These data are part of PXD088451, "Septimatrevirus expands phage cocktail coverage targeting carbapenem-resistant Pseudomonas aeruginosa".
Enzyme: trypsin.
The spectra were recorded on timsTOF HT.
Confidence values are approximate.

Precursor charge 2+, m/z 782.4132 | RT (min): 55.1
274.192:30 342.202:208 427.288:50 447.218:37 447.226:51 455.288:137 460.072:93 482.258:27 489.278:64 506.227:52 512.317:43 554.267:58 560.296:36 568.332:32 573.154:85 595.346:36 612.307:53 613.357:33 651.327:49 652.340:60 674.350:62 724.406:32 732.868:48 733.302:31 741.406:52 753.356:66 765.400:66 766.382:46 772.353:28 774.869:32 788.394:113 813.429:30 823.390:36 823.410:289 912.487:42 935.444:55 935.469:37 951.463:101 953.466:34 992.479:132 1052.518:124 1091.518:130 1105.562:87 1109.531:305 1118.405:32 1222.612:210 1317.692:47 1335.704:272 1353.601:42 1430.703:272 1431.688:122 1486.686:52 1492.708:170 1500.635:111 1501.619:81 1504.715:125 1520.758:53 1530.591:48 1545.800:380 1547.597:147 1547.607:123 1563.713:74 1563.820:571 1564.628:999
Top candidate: VELLGTQGNYSQVR
Certainty: almost certain, 99%
Runners-up: none close
Chemical formula: C67H110N20O23 | Mass error: +4.2 ppm | Explained intensity: 40% | Bonds covered: 11 of 13 | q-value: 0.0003 | Observed mass: 1562.812 Da | Order not fixed by the main ion series: S11-Q12, V13-R14
Peak identities: 274.19 = y2; 342.20 = b3; 455.29 = b4; 489.28 = y4; 512.32 = b5; 595.35 = b6-H2O; 613.36 = b6; 652.34 = y5; 732.87 = y13^2; 741.41 = b7; 766.38 = y6; 823.41 = y7; 912.49 = b9; 951.46 = y8; 1052.52 = y9; 1091.52 = y10-H2O; 1109.53 = y10; 1222.61 = y11; 1317.69 = y12-H2O; 1335.70 = y12; 1563.82 = parent